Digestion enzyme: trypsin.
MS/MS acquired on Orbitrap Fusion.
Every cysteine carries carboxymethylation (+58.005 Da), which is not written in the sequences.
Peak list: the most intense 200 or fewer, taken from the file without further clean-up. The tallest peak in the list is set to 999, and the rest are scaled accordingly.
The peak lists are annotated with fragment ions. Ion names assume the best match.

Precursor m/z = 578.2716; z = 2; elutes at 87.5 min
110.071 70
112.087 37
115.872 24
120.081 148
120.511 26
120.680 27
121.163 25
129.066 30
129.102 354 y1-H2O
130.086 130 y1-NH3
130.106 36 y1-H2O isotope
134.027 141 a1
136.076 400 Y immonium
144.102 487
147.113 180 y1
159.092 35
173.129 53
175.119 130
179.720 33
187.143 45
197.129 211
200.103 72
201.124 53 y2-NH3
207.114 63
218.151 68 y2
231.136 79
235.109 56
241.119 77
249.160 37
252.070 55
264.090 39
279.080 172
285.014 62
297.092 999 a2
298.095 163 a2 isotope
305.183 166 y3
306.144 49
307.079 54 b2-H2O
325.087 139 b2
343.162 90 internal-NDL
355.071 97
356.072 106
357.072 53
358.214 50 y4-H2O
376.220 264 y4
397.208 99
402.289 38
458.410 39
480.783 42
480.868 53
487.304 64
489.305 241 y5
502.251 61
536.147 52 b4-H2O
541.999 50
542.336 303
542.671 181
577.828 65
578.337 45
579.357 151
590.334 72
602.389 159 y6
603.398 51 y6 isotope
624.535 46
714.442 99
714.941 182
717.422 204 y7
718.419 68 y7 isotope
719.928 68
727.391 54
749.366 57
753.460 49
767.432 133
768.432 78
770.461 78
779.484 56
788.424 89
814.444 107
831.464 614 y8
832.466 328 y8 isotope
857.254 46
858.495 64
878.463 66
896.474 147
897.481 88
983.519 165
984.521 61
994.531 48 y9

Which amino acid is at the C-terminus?
It is lysine (K).

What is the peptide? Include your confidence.
CYNDLLASAK, 0.99

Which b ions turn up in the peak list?
b2.